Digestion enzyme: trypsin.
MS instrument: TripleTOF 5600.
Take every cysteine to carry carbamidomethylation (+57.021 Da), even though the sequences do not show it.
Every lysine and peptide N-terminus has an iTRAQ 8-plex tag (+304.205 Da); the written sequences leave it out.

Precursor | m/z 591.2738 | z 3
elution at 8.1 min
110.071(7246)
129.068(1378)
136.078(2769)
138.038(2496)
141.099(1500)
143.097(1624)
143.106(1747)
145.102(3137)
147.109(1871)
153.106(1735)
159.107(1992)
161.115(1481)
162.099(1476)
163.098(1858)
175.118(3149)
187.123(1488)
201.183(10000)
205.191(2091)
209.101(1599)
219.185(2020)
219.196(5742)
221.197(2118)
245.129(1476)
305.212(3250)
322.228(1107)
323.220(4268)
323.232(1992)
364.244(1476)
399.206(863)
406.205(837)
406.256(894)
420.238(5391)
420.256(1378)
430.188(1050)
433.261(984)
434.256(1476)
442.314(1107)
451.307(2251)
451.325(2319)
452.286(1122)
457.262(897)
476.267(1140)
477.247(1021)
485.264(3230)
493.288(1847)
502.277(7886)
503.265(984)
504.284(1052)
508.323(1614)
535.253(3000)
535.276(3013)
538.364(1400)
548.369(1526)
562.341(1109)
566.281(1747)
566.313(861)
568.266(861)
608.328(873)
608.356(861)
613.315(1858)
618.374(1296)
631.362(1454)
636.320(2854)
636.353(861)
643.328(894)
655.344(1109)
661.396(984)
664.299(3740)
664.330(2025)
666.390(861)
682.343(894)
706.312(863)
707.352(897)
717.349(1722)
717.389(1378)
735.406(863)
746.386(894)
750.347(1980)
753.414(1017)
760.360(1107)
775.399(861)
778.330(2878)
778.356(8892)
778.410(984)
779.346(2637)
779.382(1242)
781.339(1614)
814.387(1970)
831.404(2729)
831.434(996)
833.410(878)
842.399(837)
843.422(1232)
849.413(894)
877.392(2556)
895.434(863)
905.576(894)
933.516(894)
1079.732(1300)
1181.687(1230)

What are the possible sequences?
DDENVNSQPFM(ox)R
Posterior probability: 0.95

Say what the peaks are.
[(778.356, "b4+"), (502.277, "y4-CH4SO+"), (420.238, "b1+"), (664.299, "b3+"), (305.212, "intact tag"), (175.118, "y1+"), (535.276, "b2+"), (636.320, "a3+"), (877.392, "y7-H2O+"), (566.281, "y4+")]